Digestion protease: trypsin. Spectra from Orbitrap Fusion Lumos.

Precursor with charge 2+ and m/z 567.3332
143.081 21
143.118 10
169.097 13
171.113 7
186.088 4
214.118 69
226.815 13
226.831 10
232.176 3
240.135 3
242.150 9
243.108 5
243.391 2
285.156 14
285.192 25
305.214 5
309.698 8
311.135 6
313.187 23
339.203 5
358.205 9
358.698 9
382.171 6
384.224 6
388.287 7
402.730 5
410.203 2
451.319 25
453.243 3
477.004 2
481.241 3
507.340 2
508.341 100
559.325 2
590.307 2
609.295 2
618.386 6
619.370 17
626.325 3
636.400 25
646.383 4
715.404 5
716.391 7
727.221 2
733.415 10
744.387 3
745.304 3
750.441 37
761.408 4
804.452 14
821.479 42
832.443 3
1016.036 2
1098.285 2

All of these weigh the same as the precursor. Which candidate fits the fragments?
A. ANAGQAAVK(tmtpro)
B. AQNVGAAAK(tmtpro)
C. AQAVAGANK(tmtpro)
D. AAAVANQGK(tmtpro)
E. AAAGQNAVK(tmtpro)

Best fit: D
Matched b and y ions by option: 2 for A, 1 for B, 2 for C, 10 for D and 3 for E.

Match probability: 99%
What each peak is: 451.319 is y1, 508.341 is y2, 636.400 is y3, 750.441 is y4, 821.479 is y5, 143.081 is b2, 214.118 is b3, 313.187 is b4, 384.224 is b5, 626.325 is b7, 618.386 is y3-H2O, 619.370 is y3-NH3, 733.415 is y4-NH3, 804.452 is y5-NH3, 402.730 is y5-NH3 2+, 481.241 is b6-NH3, 609.295 is b7-NH3, 285.192 is a4, 143.118 is internal-AV-CO, 171.113 is internal-AV, 186.088 is internal-AN, 242.150 is internal-AAV, 243.108 is internal-NQ, 285.156 is internal-VAN, 305.214 is tag ion